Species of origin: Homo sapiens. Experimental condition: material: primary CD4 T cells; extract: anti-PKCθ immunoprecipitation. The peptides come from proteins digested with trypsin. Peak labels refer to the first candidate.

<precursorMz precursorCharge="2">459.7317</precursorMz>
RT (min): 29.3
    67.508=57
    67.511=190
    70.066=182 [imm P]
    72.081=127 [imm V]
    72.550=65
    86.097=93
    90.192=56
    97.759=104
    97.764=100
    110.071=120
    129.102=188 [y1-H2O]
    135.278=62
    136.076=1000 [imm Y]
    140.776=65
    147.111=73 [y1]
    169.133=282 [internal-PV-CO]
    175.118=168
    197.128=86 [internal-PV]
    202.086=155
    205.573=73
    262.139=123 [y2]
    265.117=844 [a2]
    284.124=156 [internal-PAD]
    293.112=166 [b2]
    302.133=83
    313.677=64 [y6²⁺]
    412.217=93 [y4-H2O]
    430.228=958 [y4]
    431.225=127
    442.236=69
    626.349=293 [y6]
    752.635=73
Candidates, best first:
  YEPVPADK, probability 95%
Mods: none
Calculated monoisotopic mass: 917.4494 Da
Precursor error: -0.7 ppm
Matched intensity: 74%
Cleavages seen: 4 of 7
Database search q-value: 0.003
Observed mass: 917.449 Da
Order not shown by the fragments: Y1-E2, P3-V4, P5-A6